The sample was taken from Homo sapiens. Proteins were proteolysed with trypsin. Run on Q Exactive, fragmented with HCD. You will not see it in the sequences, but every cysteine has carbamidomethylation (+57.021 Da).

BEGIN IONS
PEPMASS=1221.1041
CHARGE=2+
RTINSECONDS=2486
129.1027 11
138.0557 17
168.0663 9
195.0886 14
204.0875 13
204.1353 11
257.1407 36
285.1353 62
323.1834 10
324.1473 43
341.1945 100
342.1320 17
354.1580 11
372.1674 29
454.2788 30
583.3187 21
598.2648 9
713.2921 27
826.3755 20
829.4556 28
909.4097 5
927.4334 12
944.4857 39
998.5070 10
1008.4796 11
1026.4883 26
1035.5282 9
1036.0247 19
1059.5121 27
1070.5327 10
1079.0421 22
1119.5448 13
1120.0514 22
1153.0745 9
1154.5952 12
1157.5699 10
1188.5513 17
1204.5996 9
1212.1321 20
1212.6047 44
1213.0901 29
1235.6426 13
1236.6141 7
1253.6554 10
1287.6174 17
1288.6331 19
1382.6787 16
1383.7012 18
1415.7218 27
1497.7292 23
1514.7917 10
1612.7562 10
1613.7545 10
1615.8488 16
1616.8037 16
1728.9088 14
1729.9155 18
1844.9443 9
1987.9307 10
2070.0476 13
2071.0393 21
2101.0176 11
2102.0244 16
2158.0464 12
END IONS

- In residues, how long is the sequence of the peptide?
  Its length is 21 residues.

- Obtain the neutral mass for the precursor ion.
  A neutral mass of 2440.194 Da follows from (m/z − 1.00728) × 2.

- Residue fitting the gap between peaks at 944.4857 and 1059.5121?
  The two peaks differ by 115.0264; this matches aspartate (D), residue mass 115.0269.

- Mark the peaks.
  y2 +GK (204.1353), y3 +H (341.1945), y4 +I (454.2788), y5 +E (583.3187), y7 +FV (829.4556), y8 +D (944.4857), y9 +D (1059.5121), y10 +Q[Deamidated] (1188.5513), y11 +V (1287.6174), y12 +K (1415.7218), y13 +V (1514.7917), y14 +T (1615.8488), y15 +L (1728.9088), y18 +PED (2070.0476), y18++ (1035.5282), y19++ +S (1079.0421), b2 +HF (285.1353), b3 +S (372.1674), b5 +PE (598.2648), b6 +D (713.2921), b7 +L (826.3755), b8 +T (927.4334), b9 +V (1026.4883), b10 +K (1154.5952), b11 +V (1253.6554), b13 +Q[Deamidated]D (1497.7292), b14 +D (1612.7562), b17 +FVE (1987.9307), b18 +I (2101.0176), b19++ +H (1119.5448), y1-H2O (129.1027), y3-H2O (323.1834), y19-NH3++ (1070.5327), b3-H2O (354.1580), b8-H2O (909.4097), b9-H2O (1008.4796), b11-H2O (1235.6426), a2 (257.1407), parent-NH3++ (1212.6047), HG internal (195.0886), PED internal (342.1320), y18++ isotope (1036.0247), b19++ isotope (1120.0514), b14 isotope (1613.7545), y15 isotope (1729.9155), y18 isotope (2071.0393), b18 isotope (2102.0244)

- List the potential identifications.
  {"HFSPEDLTVKVQ[Deamidated]DDFVEIHGK": "99%"}

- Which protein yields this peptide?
  Alpha-crystallin A chain (CRYAA, P02489), residues 79 to 99.

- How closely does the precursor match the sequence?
  m/z calculated: 1221.1028. Resulting error: +1.1 ppm.

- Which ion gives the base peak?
  The peak at m/z 341.1945 comes from y3, that is, the last 3 residues (HGK), charge 1+.